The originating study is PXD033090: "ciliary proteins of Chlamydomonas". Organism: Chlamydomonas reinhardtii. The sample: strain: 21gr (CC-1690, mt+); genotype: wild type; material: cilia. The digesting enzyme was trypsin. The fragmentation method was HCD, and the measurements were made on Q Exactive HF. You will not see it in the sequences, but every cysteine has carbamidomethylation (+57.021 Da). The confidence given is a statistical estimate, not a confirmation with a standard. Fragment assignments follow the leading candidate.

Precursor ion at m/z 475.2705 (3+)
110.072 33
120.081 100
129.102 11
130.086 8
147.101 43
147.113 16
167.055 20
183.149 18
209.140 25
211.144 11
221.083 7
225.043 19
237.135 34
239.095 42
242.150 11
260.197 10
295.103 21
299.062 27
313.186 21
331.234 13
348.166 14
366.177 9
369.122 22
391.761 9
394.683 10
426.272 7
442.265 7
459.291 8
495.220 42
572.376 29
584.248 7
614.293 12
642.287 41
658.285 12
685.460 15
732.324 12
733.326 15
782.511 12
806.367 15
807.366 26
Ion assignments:
mz,ion
147.11,y_1
260.20,y_2
331.23,y_3
459.29,y_4
572.38,y_5
685.46,y_6
782.51,y_7
391.76,y_7^2
237.14,b_2
366.18,b_3
495.22,b_4
642.29,b_5
129.10,y_1-H2O
130.09,y_1-NH3
442.27,y_4-NH3
348.17,b_3-H2O
209.14,a_2
614.29,a_5
183.15,int PL-CO
211.14,int PL
242.15,int LQ
313.19,int LQA
426.27,int LLQA
110.07,immonium H
120.08,immonium F
Putative peptide: HVEEFPLLQALK
Certainty: near certain, 99%
PTMs: none; Calculated monoisotopic mass: 1422.7871 Da; Error: +1.8 ppm; Explained intensity: 63%; Bond coverage: 10 of 11; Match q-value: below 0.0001; Protein match: Cilia- and flagella-associated protein 299 (CHLRE_11g482200v5, A0A2K3D8T3); Observed mass: 1422.790 Da; Stretches of unproven order: H1-V2